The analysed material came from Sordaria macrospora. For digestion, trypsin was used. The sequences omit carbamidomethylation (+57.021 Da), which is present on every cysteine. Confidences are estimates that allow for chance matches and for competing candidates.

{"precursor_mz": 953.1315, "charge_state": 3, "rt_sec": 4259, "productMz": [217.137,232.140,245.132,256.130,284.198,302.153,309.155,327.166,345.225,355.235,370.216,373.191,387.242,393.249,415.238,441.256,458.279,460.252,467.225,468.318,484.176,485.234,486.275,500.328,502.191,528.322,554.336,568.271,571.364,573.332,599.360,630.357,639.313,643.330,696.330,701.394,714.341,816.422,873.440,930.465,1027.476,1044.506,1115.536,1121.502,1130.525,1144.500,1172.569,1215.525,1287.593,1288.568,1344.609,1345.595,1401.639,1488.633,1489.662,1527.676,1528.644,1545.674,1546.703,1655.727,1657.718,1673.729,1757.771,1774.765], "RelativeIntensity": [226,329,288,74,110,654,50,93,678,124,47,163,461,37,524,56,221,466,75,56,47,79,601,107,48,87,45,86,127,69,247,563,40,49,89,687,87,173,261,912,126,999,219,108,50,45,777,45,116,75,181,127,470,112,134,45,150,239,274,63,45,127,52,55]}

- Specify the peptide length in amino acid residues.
  Its length is 33 residues.

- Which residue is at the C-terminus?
  It is arginine (R).

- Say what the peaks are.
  {"232.140": "y2", "345.225": "y3", "460.252": "y4", "573.332": "y5", "630.357": "y6", "701.394": "y7", "816.422": "y8", "873.440": "y9", "930.465": "y10", "1044.506": "y11", "1115.536": "y12", "1172.569": "y13", "1287.593": "y14", "1344.609": "y15", "1401.639": "y16", "1545.674": "y18", "245.132": "b2", "302.153": "b3", "415.238": "b4", "528.322": "b5", "599.360": "b6", "1027.476": "y11-NH3", "1527.676": "y18-H2O", "1655.727": "y20-H2O", "1757.771": "y21-NH3", "1121.502": "y27-NH3++", "217.137": "a2", "387.242": "a4", "500.328": "a5", "571.364": "a6", "256.130": "internal PAS", "284.198": "internal GII", "327.166": "internal APAS", "355.235": "internal GIIA", "485.234": "internal PASASA"}

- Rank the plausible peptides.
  {"IMGIIAPASASATGAGSGGDGANGGDAGLDLGR": "confident, 99%"}

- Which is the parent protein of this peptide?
  Sorting nexin MVP1 (SMACR_02076, A0A8S8ZVA5), residues 127 to 159.

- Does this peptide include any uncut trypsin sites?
  No, none.